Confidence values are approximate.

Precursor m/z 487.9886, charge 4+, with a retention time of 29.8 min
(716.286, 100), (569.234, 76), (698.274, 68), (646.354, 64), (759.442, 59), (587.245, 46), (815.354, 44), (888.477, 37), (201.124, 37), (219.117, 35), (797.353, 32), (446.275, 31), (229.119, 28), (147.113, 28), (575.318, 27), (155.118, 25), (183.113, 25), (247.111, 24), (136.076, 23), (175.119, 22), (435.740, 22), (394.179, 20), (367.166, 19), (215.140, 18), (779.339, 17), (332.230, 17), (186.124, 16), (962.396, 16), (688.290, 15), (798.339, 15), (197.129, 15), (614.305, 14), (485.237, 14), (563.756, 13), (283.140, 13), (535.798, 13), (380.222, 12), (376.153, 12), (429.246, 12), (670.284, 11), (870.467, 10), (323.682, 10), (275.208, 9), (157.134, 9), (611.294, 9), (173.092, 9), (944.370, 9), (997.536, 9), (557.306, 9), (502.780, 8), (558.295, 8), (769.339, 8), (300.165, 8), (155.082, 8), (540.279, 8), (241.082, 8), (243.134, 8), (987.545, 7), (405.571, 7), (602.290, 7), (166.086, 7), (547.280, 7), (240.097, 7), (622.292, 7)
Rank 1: EERGDEVM[+15.9949]VELAENGKK, 99%
Modifications: oxidation on M8
Elemental formula: C79H133N23O32S
Matched intensity: 73%
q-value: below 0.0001
Protein match: Myosin-10 (MYH10, P35580)
Residues: 52-68
Protein's organism: Homo sapiens
Fragment matches: y_1 (147.113), y_2 (275.208), y_3 (332.230), y_4 (446.275), y_5 (575.318), y_6 (646.354), y_6 2+ (323.682), y_7 (759.442), y_7 2+ (380.222), y_8 (888.477), y_9 (987.545), b_5 (587.245), b_6 (716.286), b_7 (815.354), b_8 (962.396), y_4-NH3 (429.246), y_5-H2O (557.306), y_5-NH3 (558.295), y_8-H2O (870.467), y_8-H2O 2+ (435.740), b_2-H2O (241.082), b_5-H2O (569.234), b_6-H2O (698.274), b_7-H2O (797.353), b_7-NH3 (798.339), b_8-H2O (944.370), a_6 (688.290), internal GK (186.124), internal EV-CO (201.124), internal EL-CO (215.140), internal VM[+15.9949]-CO (219.117), internal EV (229.119), internal EL (243.134), internal VM[+15.9949] (247.111), internal NGK (300.165), internal EVM[+15.9949] (376.153)

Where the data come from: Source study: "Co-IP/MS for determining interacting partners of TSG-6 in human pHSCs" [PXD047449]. Sample species: Homo sapiens. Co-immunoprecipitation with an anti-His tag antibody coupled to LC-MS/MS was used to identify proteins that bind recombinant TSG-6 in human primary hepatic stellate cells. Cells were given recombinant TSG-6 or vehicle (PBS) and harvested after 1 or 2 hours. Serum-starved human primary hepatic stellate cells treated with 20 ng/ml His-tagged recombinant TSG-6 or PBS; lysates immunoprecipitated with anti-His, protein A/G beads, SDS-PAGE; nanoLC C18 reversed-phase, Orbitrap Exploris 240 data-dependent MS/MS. Recorded for this sample: material: primary hepatic stellate cells; treatment: vehicle (PBS); time: 1 h; extract: anti-His tag co-immunoprecipitation. Proteolytic enzyme: trypsin. The experiment used HCD for fragmentation.